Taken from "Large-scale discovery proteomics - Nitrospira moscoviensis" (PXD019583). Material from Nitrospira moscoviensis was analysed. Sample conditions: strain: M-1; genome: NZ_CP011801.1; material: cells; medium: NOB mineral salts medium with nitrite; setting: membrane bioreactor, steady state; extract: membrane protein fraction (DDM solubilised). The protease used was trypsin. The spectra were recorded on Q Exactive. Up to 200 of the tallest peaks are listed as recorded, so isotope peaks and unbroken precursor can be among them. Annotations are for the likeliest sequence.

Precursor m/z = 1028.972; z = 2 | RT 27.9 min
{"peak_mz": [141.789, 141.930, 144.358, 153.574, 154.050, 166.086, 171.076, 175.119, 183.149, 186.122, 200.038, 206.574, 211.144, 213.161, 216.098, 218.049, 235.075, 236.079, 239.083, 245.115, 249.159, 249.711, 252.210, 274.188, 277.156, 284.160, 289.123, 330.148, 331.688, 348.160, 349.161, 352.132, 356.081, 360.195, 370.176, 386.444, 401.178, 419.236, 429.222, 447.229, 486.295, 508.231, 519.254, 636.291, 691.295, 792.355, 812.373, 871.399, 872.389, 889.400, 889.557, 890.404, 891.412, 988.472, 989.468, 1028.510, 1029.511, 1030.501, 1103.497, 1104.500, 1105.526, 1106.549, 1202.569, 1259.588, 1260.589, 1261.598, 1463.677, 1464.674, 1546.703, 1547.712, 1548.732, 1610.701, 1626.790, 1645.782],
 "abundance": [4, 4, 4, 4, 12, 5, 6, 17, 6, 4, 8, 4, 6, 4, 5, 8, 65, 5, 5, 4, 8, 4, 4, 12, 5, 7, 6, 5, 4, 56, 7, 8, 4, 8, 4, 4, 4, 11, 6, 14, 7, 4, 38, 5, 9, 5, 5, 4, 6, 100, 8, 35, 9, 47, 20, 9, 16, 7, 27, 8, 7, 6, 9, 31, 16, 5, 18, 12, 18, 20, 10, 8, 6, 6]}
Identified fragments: 175.119 y1 +R, 519.254 y4 +TNE, 691.295 y6 +GD, 792.355 y7 +T, 889.400 y8 +P, 988.472 y9 +V, 1103.497 y10 +D, 1202.569 y11 +V, 1259.588 y12 +G, 1463.677 y14 +GF, 1610.701 y15 +M(ox), 235.075 b2 +SM(ox), 348.160 b3 +L, 447.229 b4 +V, 401.178 y3-NH3, 871.399 y8-H2O, 1645.782 y16-CH4SO, 171.076 b2-CH4SO, 284.160 b3-CH4SO, 330.148 b3-H2O, 429.222 b4-H2O, 419.236 a4, 213.161 int(LV), 216.098 int(TN), 352.132 int(M(ox)GF), 360.195 int(M(ox)LV), 236.079 b2 13C, 349.161 b3 13C, 890.404 y8 13C, 891.412 y8 13C2, 989.468 y9 13C, 1104.500 y10 13C, 1260.589 y12 13C, 1261.598 y12 13C2, 1464.674 y14 13C
Candidates: {"SM(ox)LVM(ox)GFGVDVPTGDTNER": "almost certain, 99%"}
PTMs: oxidation on M2 and oxidation on M5 | Share of listed intensity explained: 70% | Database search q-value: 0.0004 | Observed mass: 2055.929 Da